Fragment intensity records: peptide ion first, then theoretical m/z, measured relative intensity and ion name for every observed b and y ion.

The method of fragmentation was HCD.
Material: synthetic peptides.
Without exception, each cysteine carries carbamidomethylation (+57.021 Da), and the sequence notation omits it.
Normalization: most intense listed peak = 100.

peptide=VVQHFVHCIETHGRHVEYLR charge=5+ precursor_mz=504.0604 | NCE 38
175.119 72 y1
199.144 15 b2
288.203 13 y2
389.544 20 y9+++
408.722 6 y6++
451.266 46 y3
464.262 8 b4
486.772 3 y7++
515.283 55 y8++
557.279 4 y13+++
580.309 36 y4
583.812 40 y9++
602.965 34 y14+++
611.330 9 b5
625.311 10 b10++
634.336 71 y10++
679.377 17 y5
685.011 4 y16+++
698.858 85 y11++
730.697 4 y17+++
755.400 73 y12++
816.436 38 y6
835.415 100 y13++
903.944 33 y14++
953.479 20 y15++
1027.013 9 y16++

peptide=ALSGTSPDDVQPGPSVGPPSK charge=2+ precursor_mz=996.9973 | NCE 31
185.128 4 b2
272.160 2 b3
331.198 4 y3
428.250 18 y4
430.230 2 b5
485.272 29 y5
517.262 3 b6
584.340 5 y6
738.870 5 y15++
768.425 10 y8
782.386 2 y16++
825.446 8 y9
844.368 2 b9
922.499 100 y10
943.437 3 b10
1050.558 6 y11
1071.495 3 b11
1149.626 6 y12
1264.653 4 y13
1379.680 2 y14
1476.733 22 y15
1563.765 5 y16

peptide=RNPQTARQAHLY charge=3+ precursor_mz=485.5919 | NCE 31
182.081 7 y1
271.151 2 b2
295.165 12 y2
412.728 2 b7++
476.757 4 b8++
480.257 2 y8++
512.276 32 b9++
580.805 100 b10++
637.347 4 b11++

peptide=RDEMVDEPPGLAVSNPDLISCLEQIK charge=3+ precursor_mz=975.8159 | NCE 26
147.113 8 y1
260.197 7 y2
272.135 1 b2
388.255 8 y3
401.178 2 b3
438.182 2 b7++
486.708 6 b8++
517.298 10 y4
532.218 5 b4
535.235 2 b9++
563.745 21 b10++
620.287 37 b11++
630.382 8 y5
631.287 12 b5
655.806 50 b12++
658.350 37 y11++
705.340 9 b13++
715.371 4 y12++
746.314 28 b6
748.856 8 b14++
790.413 12 y6
805.878 4 b15++
854.404 2 b16++
875.356 100 b7
877.445 58 y7
911.917 1 b17++
968.459 5 b18++
972.409 12 b8
977.519 2 y18++
990.529 25 y8
1025.001 5 b19++
1026.046 15 y19++
1103.613 11 y9
1126.483 30 b10
1218.640 8 y10
1239.567 19 b11
1310.604 30 b12
1315.693 78 y11
1409.673 14 b13
1429.736 14 y12
1496.705 6 b14
1516.768 23 y13
1610.748 12 b15
1615.836 5 y14
1686.873 3 y15

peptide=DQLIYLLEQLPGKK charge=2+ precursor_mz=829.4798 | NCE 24
147.113 7 y1
244.093 59 b2
275.208 2 y2
332.229 4 y3
357.177 100 b3
429.282 70 y4
470.261 40 b4
542.366 12 y5
594.853 5 y10++
633.324 19 b5
651.395 14 y11++
670.425 12 y6
707.937 19 y12++
746.408 18 b6
771.966 8 y13++
799.467 27 y7
859.492 11 b7
912.551 30 y8
988.535 7 b8
1025.635 26 y9
1116.594 7 b9
1188.699 64 y10
1229.678 11 b10
1301.783 18 y11
1414.867 6 y12

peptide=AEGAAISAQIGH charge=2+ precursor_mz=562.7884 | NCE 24
156.077 8 y1
201.087 56 b2
213.098 16 y2
258.108 43 b3
326.182 13 y3
329.146 42 b4
363.201 2 y7++
398.719 3 y8++
400.183 41 b5
454.241 9 y4
462.749 9 y10++
513.267 23 b6
525.278 22 y5
527.270 4 y11++
600.299 4 b7
612.310 100 y6
671.336 1 b8
725.394 51 y7
796.431 46 y8
799.394 2 b9
867.468 6 y9
924.490 39 y10